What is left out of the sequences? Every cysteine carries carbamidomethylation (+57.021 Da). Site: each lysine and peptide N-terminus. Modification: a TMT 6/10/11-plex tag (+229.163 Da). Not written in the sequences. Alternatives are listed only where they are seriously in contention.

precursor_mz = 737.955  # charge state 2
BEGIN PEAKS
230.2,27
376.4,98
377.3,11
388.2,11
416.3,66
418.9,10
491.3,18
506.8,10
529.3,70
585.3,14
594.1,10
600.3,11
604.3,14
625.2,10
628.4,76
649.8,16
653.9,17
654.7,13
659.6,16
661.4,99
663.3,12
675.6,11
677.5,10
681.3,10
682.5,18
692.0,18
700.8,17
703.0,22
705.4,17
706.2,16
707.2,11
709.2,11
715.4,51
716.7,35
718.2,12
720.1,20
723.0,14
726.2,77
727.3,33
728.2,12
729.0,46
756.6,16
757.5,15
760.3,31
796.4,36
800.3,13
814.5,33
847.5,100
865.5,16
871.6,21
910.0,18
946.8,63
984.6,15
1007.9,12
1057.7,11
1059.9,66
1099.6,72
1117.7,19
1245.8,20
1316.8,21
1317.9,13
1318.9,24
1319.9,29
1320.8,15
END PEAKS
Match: WLVSVGIDK (very high, 99%)
Chemical formula: C64[13C]8H117N13[15N]2O17; Calculated monoisotopic mass: 1473.8961 Da; Precursor neutral mass: 1473.895 Da; Residues whose order the peaks leave open: none
Assignments:
- y6, 847.5
- y4, 661.4
- y1, 376.4
- b3, 628.4
- b8, 1099.6
- b2, 529.3
- b1, 416.3
- y7, 946.8
- b4, 715.4
- prec-H2O^2, 729.0
- b5-H2O, 796.4
- b5, 814.5
- y5, 760.3
- b6, 871.6
- y2, 491.3
- b7, 984.6
- y3, 604.3
- y1+i, 377.3
- a1, 388.2

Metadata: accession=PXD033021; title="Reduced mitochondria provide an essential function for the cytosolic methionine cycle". Source organism: Paratrimastix pyriformis. Experimental condition: material: cells; tmt channels: differential centrifugation subcellular fractions (LOPIT). For digestion, trypsin was used. Acquired on Orbitrap Fusion with CID. Fragment tolerance: 0.5 m/z.